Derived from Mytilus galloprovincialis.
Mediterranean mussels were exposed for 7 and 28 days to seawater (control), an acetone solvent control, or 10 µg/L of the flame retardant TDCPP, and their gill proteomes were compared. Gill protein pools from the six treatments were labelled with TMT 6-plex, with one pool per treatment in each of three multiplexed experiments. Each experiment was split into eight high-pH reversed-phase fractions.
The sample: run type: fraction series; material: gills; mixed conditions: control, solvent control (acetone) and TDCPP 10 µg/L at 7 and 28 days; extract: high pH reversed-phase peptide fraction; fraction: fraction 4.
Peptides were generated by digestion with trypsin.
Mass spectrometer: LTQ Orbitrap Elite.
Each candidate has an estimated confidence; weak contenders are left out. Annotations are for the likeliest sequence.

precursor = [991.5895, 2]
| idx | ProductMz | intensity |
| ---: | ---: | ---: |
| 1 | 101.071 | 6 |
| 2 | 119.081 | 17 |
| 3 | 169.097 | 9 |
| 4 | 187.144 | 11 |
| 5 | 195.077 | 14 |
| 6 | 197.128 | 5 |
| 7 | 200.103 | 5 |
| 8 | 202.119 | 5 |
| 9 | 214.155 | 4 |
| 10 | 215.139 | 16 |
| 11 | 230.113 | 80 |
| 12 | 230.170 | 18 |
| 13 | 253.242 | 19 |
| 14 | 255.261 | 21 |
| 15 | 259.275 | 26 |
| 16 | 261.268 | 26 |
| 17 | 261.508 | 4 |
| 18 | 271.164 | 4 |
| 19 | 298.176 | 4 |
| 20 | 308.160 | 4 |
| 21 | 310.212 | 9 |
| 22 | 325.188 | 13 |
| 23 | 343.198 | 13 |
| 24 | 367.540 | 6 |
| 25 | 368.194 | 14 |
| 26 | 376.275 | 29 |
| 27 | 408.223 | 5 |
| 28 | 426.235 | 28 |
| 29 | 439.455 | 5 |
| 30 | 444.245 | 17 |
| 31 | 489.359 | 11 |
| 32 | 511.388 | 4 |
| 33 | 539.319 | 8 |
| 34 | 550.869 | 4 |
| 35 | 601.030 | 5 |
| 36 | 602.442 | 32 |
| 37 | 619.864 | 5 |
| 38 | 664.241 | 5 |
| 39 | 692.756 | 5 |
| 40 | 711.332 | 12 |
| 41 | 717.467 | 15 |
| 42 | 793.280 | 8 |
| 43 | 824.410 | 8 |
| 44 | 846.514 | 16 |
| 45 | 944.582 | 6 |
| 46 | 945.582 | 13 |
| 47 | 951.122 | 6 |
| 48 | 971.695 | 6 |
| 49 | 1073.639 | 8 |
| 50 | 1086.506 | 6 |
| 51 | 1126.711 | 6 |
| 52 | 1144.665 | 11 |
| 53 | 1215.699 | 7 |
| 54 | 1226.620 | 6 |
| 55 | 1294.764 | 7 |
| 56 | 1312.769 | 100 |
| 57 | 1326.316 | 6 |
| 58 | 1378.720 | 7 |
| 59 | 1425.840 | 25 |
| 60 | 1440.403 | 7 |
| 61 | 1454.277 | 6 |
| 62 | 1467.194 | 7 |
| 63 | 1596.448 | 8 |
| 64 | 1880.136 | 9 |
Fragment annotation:
101.071 immonium Q
169.097 int PA
187.144 int IT-CO
197.128 int IT-H2O
200.103 int AQ
202.119 a2
215.139 int IT
230.113 b2
230.170 cleaved tag
325.188 b3-H2O
343.198 b3
368.194 int PAAQ
376.275 y1
426.235 b4-H2O
444.245 b4
489.359 y2
539.319 b5-H2O
602.442 y3
717.467 y4
846.514 y5
945.582 y6
1073.639 y7
1144.665 y8
1215.699 y9
1294.764 y10-H2O
1312.769 y10
1425.840 y11
ID: TQITILPAAQVEDLIK[TMT6plex]
Assignment confidence: firm
Modified residues: a TMT 6/10/11-plex tag on K16
Chemical formula: C87[13C]4H157N20[15N]O27
Backbone bonds with an ion: 14 of 15
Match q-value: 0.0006
Observed mass: 1981.164 Da